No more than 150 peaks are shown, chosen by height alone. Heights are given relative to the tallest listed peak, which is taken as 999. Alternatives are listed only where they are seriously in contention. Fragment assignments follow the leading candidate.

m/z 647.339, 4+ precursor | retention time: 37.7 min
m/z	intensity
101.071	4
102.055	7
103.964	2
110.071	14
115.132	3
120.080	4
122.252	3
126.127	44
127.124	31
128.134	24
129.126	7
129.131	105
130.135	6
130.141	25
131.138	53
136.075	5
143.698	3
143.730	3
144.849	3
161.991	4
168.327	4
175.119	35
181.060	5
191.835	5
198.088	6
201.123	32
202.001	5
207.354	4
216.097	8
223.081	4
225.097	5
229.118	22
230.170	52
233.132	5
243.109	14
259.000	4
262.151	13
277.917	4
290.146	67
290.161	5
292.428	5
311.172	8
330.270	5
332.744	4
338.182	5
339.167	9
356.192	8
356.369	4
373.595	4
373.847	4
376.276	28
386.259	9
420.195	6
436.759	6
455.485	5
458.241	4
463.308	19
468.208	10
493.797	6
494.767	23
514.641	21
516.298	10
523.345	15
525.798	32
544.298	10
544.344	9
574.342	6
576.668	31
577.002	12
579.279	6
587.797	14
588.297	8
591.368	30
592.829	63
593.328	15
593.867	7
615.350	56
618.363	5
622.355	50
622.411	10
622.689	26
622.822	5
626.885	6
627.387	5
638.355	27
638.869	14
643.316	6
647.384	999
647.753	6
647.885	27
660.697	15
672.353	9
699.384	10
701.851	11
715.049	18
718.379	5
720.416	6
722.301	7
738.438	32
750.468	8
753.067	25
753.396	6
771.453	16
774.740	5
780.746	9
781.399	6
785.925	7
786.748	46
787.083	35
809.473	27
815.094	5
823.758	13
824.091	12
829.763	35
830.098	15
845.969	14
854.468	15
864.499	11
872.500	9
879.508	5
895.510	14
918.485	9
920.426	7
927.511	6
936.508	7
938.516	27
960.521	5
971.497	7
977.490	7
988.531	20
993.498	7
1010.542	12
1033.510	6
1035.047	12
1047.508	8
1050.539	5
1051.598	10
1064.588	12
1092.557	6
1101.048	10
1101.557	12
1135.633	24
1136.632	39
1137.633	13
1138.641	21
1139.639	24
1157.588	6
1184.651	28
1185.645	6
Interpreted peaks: 129.13 = tag reporter, 290.15 = y2, 592.83 = y8^2, 131.14 = tag reporter, 230.17 = whole tag, 622.36 = y11^3, 786.75 = y15^3, 126.13 = tag reporter, 787.08 = y15^3 M+1, 829.76 = y16^3, 175.12 = y1, 201.12 = a2, 576.67 = y10^3, 127.12 = tag reporter, 1184.65 = y8, 622.69 = y11^3 M+1, 130.14 = tag reporter, 753.07 = y14^3, 128.13 = tag reporter, 494.77 = y6^2, 229.12 = b2, 514.64 = y9^3, 988.53 = y6, 715.05 = y13^3, 771.45 = y9^2, 593.33 = y8^2 M+1, 660.70 = y12^3, 830.10 = y16^3 M+1, 110.07 = imm(H), 895.51 = internal-PVPEK[TMT6plex]D, 577.00 = y10^3 M+1, 864.50 = y10^2, 701.85 = b9^2, 699.38 = internal-PEK[TMT6plex]D, 544.30 = y7^2, 971.50 = y6-17, 102.06 = imm(E), 129.13 = tag reporter, 722.30 = b6, 1185.65 = y8 M+1, 130.14 = tag reporter, 753.40 = y14^3 M+1, 136.08 = imm(Y)
Best hit: VETNYDHWK[TMT6plex]PVPEK[TMT6plex]DDR
Probability: 99%
Chemical formula: C110[13C]8H178N28[15N]2O35
Calculated mass: 2585.3280 Da
Bonds covered: 13 of 16
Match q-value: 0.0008
Taxon: Felis catus
Precursor neutral mass: 2585.327 Da
Order taken from the database: P12-D15

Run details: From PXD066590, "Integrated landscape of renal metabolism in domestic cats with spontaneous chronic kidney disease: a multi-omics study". Source species: Felis catus. The sample: material: kidney cortex. Digestion enzyme: trypsin. The measurements were made on Orbitrap Fusion Lumos.